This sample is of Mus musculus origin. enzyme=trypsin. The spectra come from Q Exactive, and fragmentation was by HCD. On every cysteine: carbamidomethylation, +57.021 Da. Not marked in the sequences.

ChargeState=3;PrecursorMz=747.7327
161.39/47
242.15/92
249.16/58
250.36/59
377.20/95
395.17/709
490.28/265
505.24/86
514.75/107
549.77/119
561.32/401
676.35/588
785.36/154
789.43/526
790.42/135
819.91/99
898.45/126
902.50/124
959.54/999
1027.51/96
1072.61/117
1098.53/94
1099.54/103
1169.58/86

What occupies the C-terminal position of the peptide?
Arginine, R.

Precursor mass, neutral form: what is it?
The value is 2240.176 Da, the product of (m/z − 1.00728) and 3.

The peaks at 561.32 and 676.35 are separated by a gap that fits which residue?
Gap of 115.03 observed, consistent with residue mass 115.03 for aspartate (D).

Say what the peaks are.
377.20 -> y3, 490.28 -> y4, 561.32 -> y5, 676.35 -> y6, 789.43 -> y7, 902.50 -> y8, 959.54 -> y9, 1072.61 -> y10, 242.15 -> b2, 785.36 -> b7, 898.45 -> b8, 1027.51 -> b9, 1098.53 -> b10, 1169.58 -> b11, 1099.54 -> b10+i

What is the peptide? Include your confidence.
LQELDGELEAALGLLDAIMAR
How sure: 0.99